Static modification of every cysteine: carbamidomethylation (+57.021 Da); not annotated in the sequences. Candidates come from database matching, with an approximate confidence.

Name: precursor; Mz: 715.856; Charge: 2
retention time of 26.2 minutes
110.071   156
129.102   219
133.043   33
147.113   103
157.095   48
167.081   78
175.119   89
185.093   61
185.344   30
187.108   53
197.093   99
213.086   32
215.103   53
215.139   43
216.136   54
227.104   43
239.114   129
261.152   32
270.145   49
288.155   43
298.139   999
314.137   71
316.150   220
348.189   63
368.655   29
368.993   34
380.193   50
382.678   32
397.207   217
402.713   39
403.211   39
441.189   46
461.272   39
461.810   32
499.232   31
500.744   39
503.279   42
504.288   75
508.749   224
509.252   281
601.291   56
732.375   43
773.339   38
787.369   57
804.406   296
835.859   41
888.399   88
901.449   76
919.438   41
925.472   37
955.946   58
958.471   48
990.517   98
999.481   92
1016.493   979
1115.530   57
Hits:
#1 (+42.01)-ATTVPDGCRNGLK | 99%
Chemical formula: C58H99N19O21S
Share of listed intensity explained: 67%
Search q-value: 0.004
Source protein: Retinoic acid-induced protein 3 (GPRC5A, Q8NFJ5)
Precursor neutral mass: 1429.697 Da
Order not fixed by the main ion series: A1-T2, G7-L12
Ion assignments:
ion	m/z
y1	147.11
y7	804.41
y7++	402.71
y8	919.44
y9	1016.49
y9++	508.75
b2	215.10
b3	316.15
y1-H2O	129.10
y9-NH3	999.48
b2-H2O	197.09
b3-H2O	298.14
b4-H2O	397.21
a2	187.11
a3	288.16
int(PD-CO)	185.09
int(PD)	213.09
C(cam) immonium	133.04
y7++ isotope	403.21
y9++ isotope	509.25

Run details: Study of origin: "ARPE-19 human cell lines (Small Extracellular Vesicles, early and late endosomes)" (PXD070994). Sample organism: Homo sapiens. Conditions of this sample: strain: ARPE-19; material: late endosomes; genotype: wild type. Proteins were digested with trypsin. Spectra from Q Exactive HF.